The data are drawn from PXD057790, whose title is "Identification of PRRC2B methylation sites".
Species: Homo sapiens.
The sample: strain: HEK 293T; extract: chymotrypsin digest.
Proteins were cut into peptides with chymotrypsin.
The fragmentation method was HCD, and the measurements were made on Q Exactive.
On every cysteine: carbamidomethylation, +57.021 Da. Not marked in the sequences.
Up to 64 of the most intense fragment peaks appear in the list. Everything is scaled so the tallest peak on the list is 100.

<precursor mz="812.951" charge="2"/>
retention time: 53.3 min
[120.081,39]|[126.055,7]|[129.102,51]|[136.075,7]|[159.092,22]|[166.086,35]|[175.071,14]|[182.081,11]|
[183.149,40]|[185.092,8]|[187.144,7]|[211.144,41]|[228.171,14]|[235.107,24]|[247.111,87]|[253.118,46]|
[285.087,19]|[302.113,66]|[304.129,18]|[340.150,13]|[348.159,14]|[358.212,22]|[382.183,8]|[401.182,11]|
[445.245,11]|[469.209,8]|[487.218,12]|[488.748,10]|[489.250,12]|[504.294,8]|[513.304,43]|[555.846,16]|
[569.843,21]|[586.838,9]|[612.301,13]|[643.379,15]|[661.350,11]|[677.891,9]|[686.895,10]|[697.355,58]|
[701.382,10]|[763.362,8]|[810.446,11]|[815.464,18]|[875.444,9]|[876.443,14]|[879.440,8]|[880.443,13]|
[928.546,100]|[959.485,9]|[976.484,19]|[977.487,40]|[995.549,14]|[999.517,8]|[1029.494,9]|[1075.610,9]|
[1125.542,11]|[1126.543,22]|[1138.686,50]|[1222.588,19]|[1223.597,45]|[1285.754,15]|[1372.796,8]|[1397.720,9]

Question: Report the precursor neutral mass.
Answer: A neutral mass of 1623.887 Da follows from (m/z − 1.00728) × 2.

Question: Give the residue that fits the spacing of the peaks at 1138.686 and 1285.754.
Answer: Gap 147.068: phenylalanine (F), residue mass 147.068.

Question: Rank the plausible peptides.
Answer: VKTEKSAALPIFSSF
Reliability: confident, 99%

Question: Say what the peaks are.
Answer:
120.081: immonium F
166.086: y1
175.071: internal SS
211.144: b2-NH3
228.171: b2
235.107: y2-H2O
253.118: y2
340.150: y3
358.212: internal PIF
445.245: internal PIFS
469.209: y4-H2O
487.218: y4
504.294: b10-H2O 2+
513.304: b10 2+
569.843: b11 2+
643.379: b12 2+
677.891: b13-H2O 2+
686.895: b13 2+
697.355: y6
810.446: y7
815.464: b8
928.546: b9
1138.686: b11
1285.754: b12
1372.796: b13
1397.720: y13

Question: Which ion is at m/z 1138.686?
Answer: m/z 1138.686 is assigned as b11, that is, the first 11 residues (VKTEKSAALPI), charge 1+.

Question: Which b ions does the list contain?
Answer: b2, b8, b9, b10, b11, b12 and b13.

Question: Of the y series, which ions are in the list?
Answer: y1, y2, y3, y4, y6, y7 and y13.